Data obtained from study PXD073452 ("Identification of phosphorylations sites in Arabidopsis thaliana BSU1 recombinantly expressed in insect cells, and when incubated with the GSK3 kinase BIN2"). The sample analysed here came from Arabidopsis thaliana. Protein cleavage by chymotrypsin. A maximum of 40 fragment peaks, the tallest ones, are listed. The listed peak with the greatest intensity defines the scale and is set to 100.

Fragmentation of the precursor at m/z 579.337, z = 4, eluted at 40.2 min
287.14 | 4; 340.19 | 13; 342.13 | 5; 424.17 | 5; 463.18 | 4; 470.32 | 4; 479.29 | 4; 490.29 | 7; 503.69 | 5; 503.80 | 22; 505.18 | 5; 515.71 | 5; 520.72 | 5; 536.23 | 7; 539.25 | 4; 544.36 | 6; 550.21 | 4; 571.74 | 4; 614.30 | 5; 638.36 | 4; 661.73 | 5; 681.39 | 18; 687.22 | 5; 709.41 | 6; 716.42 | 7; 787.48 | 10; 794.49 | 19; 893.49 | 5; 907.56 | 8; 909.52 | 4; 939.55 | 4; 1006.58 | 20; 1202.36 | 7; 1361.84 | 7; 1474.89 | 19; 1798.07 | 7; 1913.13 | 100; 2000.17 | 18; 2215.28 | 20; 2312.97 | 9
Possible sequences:
1) VAGSSPELVNKLIPDHIKRQL [high, 90%]
PTMs: none
Intensity explained: 65%
Bond coverage: 9 of 20
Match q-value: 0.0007
Observed mass: 2313.319 Da
Stretches of unproven order: A2-S4, P6-L8, N10-I13, H16-I17, K18-L21
Fragment annotation: internal PEL (340.19), y8^2 (503.80), y4 (544.36), internal PELVNK (681.39), y13^2 (787.48), y6 (794.49), y7 (909.52), y8 (1006.58), y12 (1474.89), y15-H2O (1798.07), y16 (1913.13), y17 (2000.17), y20 (2215.28)